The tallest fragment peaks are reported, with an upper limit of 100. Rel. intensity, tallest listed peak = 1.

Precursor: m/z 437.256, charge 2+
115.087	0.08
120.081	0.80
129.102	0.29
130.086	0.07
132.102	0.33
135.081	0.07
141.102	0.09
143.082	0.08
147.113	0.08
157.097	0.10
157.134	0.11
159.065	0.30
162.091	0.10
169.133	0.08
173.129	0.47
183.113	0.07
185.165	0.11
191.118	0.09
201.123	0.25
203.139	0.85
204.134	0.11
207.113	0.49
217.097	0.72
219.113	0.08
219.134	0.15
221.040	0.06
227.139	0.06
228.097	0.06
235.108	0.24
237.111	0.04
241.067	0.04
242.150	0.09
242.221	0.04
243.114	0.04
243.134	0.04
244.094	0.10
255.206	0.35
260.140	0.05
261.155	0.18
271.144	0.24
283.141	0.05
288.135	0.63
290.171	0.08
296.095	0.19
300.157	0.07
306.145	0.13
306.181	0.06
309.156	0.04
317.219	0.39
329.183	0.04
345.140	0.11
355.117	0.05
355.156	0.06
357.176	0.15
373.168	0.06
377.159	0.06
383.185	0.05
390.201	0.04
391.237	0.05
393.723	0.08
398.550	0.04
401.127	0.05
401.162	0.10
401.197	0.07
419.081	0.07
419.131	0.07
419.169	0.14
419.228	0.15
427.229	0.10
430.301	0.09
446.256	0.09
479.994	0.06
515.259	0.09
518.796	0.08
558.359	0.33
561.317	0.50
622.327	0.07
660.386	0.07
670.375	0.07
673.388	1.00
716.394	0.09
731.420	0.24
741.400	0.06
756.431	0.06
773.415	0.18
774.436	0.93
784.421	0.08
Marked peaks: y1 = 147.113, y2 = 204.134, y3 = 317.219, y4 = 430.301, y6 = 558.359, y7 = 673.388, y8 = 774.436, b2 = 201.123, b4 = 373.168, b7 = 670.375, y1-H2O = 129.102, y1-NH3 = 130.086, y8-H2O = 756.431, b2-H2O = 183.113, a2 = 173.129, int. GAI = 242.150, int. DGA = 244.094, int. TDGA = 345.140, int. DGAI = 357.176
Possible peptides:
  VTDGAILGK - 99%
Modified residues: none
Molecular formula: C38H68N10O13
Explained intensity: 32%
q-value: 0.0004
Protein: Histone-lysine N-methyltransferase 2C (KMT2C, Q8NEZ4)

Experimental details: Source organism: Homo sapiens. Conditions of this sample: material: primary tumor tissue (colon); clinical group: colorectal adenocarcinoma; extract: HLA class I peptides (W6/32 immunoprecipitation). Keep in mind that nobody digested this sample with a protease before measuring it. Acquisition instrument: Orbitrap Ascend.